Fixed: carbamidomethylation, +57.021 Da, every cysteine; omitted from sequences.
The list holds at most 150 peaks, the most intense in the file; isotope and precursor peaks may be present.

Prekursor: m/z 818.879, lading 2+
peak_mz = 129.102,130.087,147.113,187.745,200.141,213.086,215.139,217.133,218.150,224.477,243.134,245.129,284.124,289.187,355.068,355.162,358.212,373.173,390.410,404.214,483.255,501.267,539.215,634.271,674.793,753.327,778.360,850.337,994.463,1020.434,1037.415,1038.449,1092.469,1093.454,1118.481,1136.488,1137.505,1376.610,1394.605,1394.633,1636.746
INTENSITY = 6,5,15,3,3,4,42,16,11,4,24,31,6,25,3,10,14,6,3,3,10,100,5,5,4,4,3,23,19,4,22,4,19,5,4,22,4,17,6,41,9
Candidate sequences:
#1 IEPFLPQGTDPDAAK, carrying a calcium ion in place of two protons (+37.947 Da) at an undetermined site (confidence 90%)
Organism: Verticillium dahliae | Measured neutral mass: 1635.743 Da
Interpreted peaks: 129.10 [y_1-H2O]; 130.09 [y_1-NH3]; 147.11 [y_1]; 200.14 [y_2-H2O]; 213.09 [internal PD]; 215.14 [a_2]; 217.13 [internal PF-CO]; 218.15 [y_2]; 243.13 [b_2]; 245.13 [internal PF]; 284.12 [internal PDA]; 289.19 [y_3]; 355.16 [internal PDAA]; 358.21 [internal PFL]; 404.21 [y_4]; 483.26 [y_5-H2O]; 501.27 [y_5]; 753.33 [y_14-H2O²⁺]; 1037.42 [y_10]; 1118.48 [b_10-H2O]; 1136.49 [b_10]; 1376.61 [y_13-H2O]; 1394.63 [y_13]; 1636.75 [prec]

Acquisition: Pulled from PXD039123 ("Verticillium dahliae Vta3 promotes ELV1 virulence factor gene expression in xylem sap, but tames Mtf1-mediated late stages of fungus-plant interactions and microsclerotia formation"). The sample was sourced from Verticillium dahliae JR2. The study examines how the transcription factor Vta3 of the tomato wilt fungus Verticillium dahliae controls virulence genes and the regulator Mtf1. For proteomics, GFP-Trap pull-downs from the wild type, a free-GFP strain and a Vta3-GFP strain tested whether Mtf1 co-purifies with Vta3. Conditions of this sample: strain: JR2; material: mycelium; medium: potato dextrose medium; time: 5 days growth; extract: GFP-Trap pull-down eluate. Digested with trypsin. Instrument used: Q Exactive HF. Where isotope peaks gave a fragment's charge, it was converted to its singly charged m/z.